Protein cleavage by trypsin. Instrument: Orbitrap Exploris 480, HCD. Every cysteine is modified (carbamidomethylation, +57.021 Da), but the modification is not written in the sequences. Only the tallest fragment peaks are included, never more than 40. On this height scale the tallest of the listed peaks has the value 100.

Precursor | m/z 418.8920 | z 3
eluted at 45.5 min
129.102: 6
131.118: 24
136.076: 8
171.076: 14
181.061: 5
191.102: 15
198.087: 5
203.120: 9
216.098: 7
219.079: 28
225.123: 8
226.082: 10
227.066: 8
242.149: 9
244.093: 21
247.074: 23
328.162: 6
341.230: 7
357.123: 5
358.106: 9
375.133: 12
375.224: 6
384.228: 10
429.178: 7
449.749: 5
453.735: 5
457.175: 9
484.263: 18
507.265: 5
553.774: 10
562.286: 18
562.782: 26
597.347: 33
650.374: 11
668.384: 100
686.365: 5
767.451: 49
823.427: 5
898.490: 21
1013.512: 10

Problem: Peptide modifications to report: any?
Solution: Negative.

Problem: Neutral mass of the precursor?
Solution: 1253.654 Da, calculated as (m/z − 1.00728) × 3.

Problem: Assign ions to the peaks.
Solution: {"y2": 191.102, "y3": 328.162, "y4": 484.263, "y5": 597.347, "y6": 668.384, "y7": 767.451, "y7²⁺": 384.228, "y8": 898.490, "y8²⁺": 449.749, "y9": 1013.512, "y9²⁺": 507.265, "b2": 242.149, "y6-H2O": 650.374, "y7-H2O²⁺": 375.224, "y10-H2O²⁺": 562.286, "y10-NH3²⁺": 562.782, "b2-NH3": 225.123, "QD-CO internal": 216.098, "DM-CO internal": 219.079, "QD internal": 244.093, "DM internal": 247.074, "AIR internal": 341.230, "QDM internal": 375.133}

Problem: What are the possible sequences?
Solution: IQDMVAIRHTA
Posterior probability: 99%

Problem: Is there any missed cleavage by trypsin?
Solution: 1 left uncut: after R8.

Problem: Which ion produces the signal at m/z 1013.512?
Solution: m/z: 1013.512 | Ion: y9 | Description: the last 9 residues (DMVAIRHTA), charge 1+

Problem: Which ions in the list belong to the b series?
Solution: b2.

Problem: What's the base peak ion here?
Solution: The signal at m/z 668.384 is annotated y6: the last 6 residues (AIRHTA), charge 1+.